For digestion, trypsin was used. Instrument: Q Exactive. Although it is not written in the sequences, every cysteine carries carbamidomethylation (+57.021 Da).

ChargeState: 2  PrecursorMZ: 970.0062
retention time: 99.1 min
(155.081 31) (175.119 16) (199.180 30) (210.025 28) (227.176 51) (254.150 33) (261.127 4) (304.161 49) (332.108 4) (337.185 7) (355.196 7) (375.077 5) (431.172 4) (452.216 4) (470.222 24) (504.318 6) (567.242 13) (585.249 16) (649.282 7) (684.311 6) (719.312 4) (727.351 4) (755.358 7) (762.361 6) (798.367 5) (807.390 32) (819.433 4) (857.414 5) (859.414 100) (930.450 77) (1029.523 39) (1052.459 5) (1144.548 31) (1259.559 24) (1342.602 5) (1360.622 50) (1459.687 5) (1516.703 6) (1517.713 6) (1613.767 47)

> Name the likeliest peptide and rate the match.
ILVPGVTDDVAPLTEDER (almost certain, 99%)

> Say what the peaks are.
m/z 155.081: int. PG
m/z 175.119: y1
m/z 199.180: a2
m/z 227.176: b2
m/z 254.150: int. VPG
m/z 304.161: y2
m/z 332.108: int. TDD
m/z 355.196: int. PGVT
m/z 470.222: int. PGVTD
m/z 585.249: int. PGVTDD
m/z 649.282: y5
m/z 762.361: y6
m/z 807.390: y15^2+
m/z 859.414: y7
m/z 930.450: y8
m/z 1029.523: y9
m/z 1144.548: y10
m/z 1342.602: y12-H2O
m/z 1360.622: y12
m/z 1459.687: y13
m/z 1516.703: y14
m/z 1517.713: y14 13C
m/z 1613.767: y15

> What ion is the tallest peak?
Ion y7 is the peak at m/z 859.414: the last 7 residues (PLTEDER), charge 1+.

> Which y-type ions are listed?
y1, y2, y5, y6, y7, y8, y9, y10, y12, y13, y14 and y15.